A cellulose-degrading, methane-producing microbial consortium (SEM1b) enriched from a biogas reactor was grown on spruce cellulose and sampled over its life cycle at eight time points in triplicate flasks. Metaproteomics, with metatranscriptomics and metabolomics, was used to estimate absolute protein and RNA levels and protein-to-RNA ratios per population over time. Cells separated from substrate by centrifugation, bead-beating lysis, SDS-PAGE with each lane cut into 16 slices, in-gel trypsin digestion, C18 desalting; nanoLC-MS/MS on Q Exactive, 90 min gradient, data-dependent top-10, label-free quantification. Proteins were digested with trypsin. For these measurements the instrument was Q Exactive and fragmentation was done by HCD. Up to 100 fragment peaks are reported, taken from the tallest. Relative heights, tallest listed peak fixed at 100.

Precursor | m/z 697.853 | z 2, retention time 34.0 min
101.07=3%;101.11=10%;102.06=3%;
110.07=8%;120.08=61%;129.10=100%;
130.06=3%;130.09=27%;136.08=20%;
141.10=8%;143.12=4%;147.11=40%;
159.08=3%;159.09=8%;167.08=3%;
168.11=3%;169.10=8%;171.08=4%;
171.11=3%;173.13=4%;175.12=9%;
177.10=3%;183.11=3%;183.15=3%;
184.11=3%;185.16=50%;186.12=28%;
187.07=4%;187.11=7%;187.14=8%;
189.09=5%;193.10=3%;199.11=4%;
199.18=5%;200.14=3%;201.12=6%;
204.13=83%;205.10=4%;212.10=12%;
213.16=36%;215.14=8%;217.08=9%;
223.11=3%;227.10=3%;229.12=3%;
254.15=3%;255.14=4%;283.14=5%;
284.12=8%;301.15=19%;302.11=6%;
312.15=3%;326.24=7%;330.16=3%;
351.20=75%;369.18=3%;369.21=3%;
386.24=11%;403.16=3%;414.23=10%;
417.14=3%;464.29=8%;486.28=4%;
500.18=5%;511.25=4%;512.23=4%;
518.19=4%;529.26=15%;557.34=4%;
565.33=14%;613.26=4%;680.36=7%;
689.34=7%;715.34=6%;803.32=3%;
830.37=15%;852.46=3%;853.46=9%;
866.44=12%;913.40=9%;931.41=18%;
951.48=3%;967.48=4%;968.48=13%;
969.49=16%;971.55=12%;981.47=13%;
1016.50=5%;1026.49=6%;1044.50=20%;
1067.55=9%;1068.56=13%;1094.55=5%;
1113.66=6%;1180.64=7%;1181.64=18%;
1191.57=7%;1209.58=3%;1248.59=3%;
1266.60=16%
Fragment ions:
- 129.10: y1-18
- 204.13: y2
- 351.20: y3
- 120.08: immonium F
- 147.11: y1
- 186.12: b2
- 130.09: y1-17
- 1044.50: b9
- 301.15: b3
- 931.41: b8
- 1266.60: y11
- 830.37: b7
- 529.26: b5
- 565.33: y5
- 981.47: y8
- 866.44: y7
- 386.24: a4
- 414.23: b4
- 101.11: a1
- 217.08: internal DT
- 913.40: b8-18
- 284.12: b3-17
- 159.09: immonium W
- 464.29: y4
- 187.14: internal TI-28
- 215.14: internal TI
- 169.10: b2-17
- 187.11: y2-17
- 680.36: y6
- 1191.57: b10
- 689.34: precursor-17(2+)
- 302.11: internal DW
- 201.12: internal DI-28
- 715.34: b6
- 1026.49: b9-18
- 1094.55: y9
- 283.14: b3-18
- 1016.50: a9
- 189.09: internal DT-28
- 205.10: internal FG
- 518.19: internal DWDT
- 512.23: b5-17
- 511.25: b5-18
- 312.15: internal DTI-18
- 1209.58: y10
- 403.16: internal WDT
- 229.12: internal DI
- 1248.59: b11
- 177.10: internal FG-28
- 330.16: internal DTI
- 417.14: internal DWD
- 168.11: b2-18
Putative IDs:
1. KGDIDWDTIFGK	0.99
Calculated monoisotopic mass: 1393.6878 Da | Share of listed intensity explained: 68% | Bond coverage: 11 of 11 | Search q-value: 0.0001 | Protein: PfkB domain protein (Cst_c08190, L7VMX6) | Residues: 135-146 | Measured neutral mass: 1393.691 Da | Order taken from the database: none